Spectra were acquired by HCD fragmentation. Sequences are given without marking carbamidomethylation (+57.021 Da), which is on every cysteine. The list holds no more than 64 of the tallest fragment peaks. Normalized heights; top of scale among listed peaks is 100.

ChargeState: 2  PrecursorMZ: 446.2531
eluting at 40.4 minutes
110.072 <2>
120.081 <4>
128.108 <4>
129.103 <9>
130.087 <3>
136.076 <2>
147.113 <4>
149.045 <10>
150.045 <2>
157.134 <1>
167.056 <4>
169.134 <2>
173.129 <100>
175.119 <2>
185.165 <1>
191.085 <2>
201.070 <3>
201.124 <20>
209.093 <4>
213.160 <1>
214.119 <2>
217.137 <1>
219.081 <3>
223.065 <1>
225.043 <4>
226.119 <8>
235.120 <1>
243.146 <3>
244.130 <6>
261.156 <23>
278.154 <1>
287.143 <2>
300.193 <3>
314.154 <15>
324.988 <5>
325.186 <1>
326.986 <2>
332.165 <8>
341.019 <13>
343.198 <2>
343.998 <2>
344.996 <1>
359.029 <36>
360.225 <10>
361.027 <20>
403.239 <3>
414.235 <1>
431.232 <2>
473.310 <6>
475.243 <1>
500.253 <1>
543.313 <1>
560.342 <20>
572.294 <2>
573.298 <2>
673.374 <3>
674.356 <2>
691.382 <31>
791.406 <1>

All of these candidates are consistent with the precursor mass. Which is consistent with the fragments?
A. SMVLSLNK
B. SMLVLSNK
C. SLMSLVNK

It's C: SLMSLVNK.

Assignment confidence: 99%
Assigned peaks:
147.11 → y1
261.16 → y2
360.23 → y3
473.31 → y4
560.34 → y5
691.38 → y6
201.12 → b2
332.17 → b3
129.10 → y1-H2O
130.09 → y1-NH3
243.15 → y2-H2O
244.13 → y2-NH3
343.20 → y3-NH3
543.31 → y5-NH3
673.37 → y6-H2O
674.36 → y6-NH3
314.15 → b3-H2O
173.13 → a2
185.17 → int(LV-CO)
191.09 → int(MS-CO)
201.07 → int(MS-H2O)
213.16 → int(LV)
214.12 → int(VN)
219.08 → int(MS)
300.19 → int(SLV)
414.24 → int(SLVN)
431.23 → int(MSLV)